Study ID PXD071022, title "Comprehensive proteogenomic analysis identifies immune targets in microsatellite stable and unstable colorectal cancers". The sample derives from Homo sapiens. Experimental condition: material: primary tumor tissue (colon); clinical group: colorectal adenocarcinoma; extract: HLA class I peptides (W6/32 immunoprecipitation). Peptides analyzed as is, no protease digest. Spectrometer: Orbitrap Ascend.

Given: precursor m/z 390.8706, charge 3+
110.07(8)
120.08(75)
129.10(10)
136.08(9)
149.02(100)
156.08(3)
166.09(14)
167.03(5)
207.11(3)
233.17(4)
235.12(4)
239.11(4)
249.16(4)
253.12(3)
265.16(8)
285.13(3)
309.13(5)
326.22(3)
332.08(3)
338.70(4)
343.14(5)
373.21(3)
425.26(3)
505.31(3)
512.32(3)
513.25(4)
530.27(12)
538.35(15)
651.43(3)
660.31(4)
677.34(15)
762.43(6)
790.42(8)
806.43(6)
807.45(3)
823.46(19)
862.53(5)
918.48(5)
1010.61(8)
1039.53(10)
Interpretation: KYTHFIQSF
How sure: 0.99
Precursor mass error: +2.6 ppm
Share of listed intensity explained: 40%
From protein: Globoside alpha-1,3-N-acetylgalactosaminyltransferase 1 (GBGT1, Q8N5D6)
Protein's organism: Homo sapiens
Neutral mass: 1169.590 Da
Order taken from the database: K1-H4
Explained peaks: {"Imm-H": 110.07, "Imm-F": 120.08, "Imm-Y": 136.08, "y1+": 166.09, "y2+": 253.12, "b4-NH3+": 513.25, "b4+": 530.27, "b5-NH3+": 660.31, "b5+": 677.34, "a6+": 762.43, "b6+": 790.42, "b7+": 918.48}